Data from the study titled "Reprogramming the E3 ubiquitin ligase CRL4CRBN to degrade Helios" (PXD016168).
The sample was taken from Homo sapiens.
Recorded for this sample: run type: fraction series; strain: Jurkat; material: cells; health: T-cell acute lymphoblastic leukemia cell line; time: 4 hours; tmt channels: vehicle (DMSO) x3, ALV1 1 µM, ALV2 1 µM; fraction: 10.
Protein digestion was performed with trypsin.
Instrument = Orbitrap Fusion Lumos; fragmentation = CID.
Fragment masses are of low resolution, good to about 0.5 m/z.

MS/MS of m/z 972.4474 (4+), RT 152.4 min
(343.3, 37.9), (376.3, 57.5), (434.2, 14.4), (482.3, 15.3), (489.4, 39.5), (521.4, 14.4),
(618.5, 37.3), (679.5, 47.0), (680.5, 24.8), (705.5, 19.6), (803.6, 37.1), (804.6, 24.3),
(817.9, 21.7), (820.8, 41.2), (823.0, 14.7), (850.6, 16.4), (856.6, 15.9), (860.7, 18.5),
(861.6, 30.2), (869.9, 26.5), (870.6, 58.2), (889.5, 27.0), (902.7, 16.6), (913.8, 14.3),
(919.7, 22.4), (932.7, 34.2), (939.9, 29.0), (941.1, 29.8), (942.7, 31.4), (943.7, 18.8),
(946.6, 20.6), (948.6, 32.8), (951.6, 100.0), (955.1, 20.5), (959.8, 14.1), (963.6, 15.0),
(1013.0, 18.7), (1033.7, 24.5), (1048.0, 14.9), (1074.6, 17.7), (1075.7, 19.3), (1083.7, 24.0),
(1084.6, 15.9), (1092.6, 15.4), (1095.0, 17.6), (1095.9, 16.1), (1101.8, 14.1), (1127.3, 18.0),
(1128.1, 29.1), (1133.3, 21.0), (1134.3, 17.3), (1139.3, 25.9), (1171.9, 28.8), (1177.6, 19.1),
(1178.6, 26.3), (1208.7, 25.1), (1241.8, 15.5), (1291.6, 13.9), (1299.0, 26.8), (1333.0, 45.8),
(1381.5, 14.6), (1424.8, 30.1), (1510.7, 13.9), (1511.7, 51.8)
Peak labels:
  376.3 y1
  489.4 y2
  618.5 y3
  803.6 y5
  963.6 y6
  482.3 y6^2
  1092.6 y7
  705.5 y10^2
  1241.8 y20^2
  1299.0 y21^2
  343.3 b1
  679.5 b5
  889.5 b7
  1075.7 b9
  951.6 b16^2
  1333.0 b24^2
  1074.6 y7-H2O
  902.7 b16-H3PO4^2
  861.6 a7
  942.7 b16-H2O^2 or b8-H2O
  680.5 b5+i
  804.6 y5+i
Possible identities:
  (tmt)-LPPAAPIADSENNNS(ph)TMASASEGEMEC(cam)GQELK(tmt) (confidence 0.25)
  (tmt)-LPPAAPIADSENNNSTMAS(ph)ASEGEMEC(cam)GQELK(tmt) (confidence 0.20)
  (tmt)-LPPAAPIADSENNNSTMASAS(ph)EGEMEC(cam)GQELK(tmt) (confidence 0.20)
  (tmt)-LPPAAPIADS(ph)ENNNSTMASASEGEMEC(cam)GQELK(tmt) (confidence 0.10)
The fragments leave the site open.
Neutral mass: 3885.760 Da